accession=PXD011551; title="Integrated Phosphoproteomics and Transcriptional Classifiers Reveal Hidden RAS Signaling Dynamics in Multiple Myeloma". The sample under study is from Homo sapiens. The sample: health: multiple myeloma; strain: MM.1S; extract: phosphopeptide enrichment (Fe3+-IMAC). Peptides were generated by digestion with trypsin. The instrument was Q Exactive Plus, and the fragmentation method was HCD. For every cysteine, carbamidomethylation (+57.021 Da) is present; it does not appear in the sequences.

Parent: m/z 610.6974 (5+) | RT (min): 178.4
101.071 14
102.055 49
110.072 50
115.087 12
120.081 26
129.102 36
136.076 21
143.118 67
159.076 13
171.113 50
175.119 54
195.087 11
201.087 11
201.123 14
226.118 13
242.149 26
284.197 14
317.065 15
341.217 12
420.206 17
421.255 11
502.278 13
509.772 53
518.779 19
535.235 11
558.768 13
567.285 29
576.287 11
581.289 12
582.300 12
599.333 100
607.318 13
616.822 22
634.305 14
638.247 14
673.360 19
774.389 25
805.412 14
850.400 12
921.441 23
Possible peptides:
  LGIAVIHGEAQDAESDLVDGRHS(+79.97)PPMVR, fairly confident
PTMs: phosphorylation on S23 | Chemical formula: C126H206N39O45PS | Calculated monoisotopic mass: 3048.4488 Da | Intensity explained: 68% | Bond coverage: 5 of 27 | Protein match: Phosphoribosyl pyrophosphate synthase-associated protein 2 (PRPSAP2, O60256) | Precursor neutral mass: 3048.451 Da
Peak labels: 101.071: immonium Q, 102.055: immonium E, 110.072: immonium H, 143.118: a2, 171.113: b2, 175.119: y1, 195.087: HG internal, 201.087: EA internal, 242.149: GIA internal, 284.197: b3, 341.217: GIAV internal, 421.255: AVIH internal, 502.278: y4, 509.772: y9-H3PO4++, 567.285: y10-H3PO4++, 582.300: y5-NH3, 599.333: y5, 616.822: y11-H3PO4++, 673.360: y12-H3PO4++, 774.389: y14-H3PO4++, 805.412: y7-H3PO4